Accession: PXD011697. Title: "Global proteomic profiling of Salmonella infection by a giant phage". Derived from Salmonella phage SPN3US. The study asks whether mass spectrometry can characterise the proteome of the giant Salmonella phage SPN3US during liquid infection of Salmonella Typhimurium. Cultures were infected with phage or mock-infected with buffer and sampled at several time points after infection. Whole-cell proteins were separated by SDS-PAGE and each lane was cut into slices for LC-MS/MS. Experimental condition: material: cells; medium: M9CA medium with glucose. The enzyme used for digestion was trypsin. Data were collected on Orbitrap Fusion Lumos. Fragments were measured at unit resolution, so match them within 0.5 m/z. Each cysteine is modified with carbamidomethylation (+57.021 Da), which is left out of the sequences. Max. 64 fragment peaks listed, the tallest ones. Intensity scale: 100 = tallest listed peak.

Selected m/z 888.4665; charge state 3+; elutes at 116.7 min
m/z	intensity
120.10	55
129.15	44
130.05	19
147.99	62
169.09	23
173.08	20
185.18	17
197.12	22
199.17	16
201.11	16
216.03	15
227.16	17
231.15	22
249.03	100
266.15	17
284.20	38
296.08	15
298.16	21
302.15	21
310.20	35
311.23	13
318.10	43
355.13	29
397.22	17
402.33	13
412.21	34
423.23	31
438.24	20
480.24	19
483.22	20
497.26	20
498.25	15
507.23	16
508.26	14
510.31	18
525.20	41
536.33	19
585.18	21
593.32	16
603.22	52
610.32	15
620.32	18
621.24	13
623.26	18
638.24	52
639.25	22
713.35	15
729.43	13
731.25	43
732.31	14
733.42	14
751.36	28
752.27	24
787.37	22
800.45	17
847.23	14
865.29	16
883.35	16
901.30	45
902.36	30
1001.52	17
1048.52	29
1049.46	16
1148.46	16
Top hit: GASPVLLISDTGFDELFGLKPSVATE [near certain]
Formula: C121H191N27O40
Precursor error: +1.3 ppm
Backbone bonds with an ion: 11 of 25
Measured neutral mass: 2662.378 Da
Specificity: one end was not made by the enzyme
Fragment annotation: Imm-F = 120.10; y1 = 147.99; b3 = 216.03; y2 = 249.03; b5 = 412.21; a6 = 497.26; b6-H2O = 507.23; b6 = 525.20; y6-H2O = 585.18; y6 = 603.22; a7 = 610.32; b7-H2O = 620.32; b7 = 638.24; b7 iso1 = 639.25; y7-H2O = 713.35; y7 = 731.25; y7 iso1 = 732.31; b8 = 751.36; y9 = 901.30; y9 iso1 = 902.36; y10 = 1048.52; y10 iso1 = 1049.46